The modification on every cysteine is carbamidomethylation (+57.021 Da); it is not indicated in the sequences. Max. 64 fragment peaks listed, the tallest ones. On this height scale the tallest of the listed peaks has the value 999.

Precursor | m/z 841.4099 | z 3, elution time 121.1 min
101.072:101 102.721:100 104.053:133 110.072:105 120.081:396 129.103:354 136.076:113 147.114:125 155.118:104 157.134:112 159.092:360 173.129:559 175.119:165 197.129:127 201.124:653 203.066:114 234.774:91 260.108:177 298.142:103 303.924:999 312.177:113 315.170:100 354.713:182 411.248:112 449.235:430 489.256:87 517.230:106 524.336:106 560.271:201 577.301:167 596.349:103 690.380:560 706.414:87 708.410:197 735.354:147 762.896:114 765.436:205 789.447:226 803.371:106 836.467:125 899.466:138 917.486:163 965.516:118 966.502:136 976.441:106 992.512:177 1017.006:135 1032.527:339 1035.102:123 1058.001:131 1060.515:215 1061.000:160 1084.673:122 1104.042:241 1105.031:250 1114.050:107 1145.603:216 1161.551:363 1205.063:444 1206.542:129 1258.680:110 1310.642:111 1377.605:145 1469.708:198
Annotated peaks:
ion	m/z
y1 +K	147.114
y5	449.235
y6 +Q	577.301
y7 +L	690.380
y8 +V	789.447
y10 +DQ	1032.527
y11 +I	1145.603
y12 +I	1258.680
y14++ +HE	762.896
y18++	1017.006
y19++ +S	1060.515
y20++ +S	1104.042
y21++ +D	1161.551
y22++ +S	1205.063
b2 +LS	201.124
b12	1377.605
b14++ +ID	803.371
y1-H2O	129.103
y6-NH3	560.271
b3-H2O	298.142
a2	173.129
internal SD	203.066
immonium Q	101.072
immonium M	104.053
immonium H	110.072
immonium F	120.081
Proposed peptide: LSDSSTEFMHEIIDQVLQGSTGK (confidence 0.99)
PTMs: none; Formula: C107H172N28O40S; Precursor mass error: +2.9 ppm; Share of listed intensity explained: 52%; Measured neutral mass: 2521.208 Da; Residues the ladder does not order: T6-M9, H10-E11, G19-G22

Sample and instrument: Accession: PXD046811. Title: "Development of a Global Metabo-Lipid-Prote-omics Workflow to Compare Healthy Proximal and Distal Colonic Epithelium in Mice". Taxon: Mus musculus. Recorded for this sample: genotype: wild type; health: healthy. Proteolytic enzyme: trypsin. Acquisition: HCD on Q Exactive HF-X.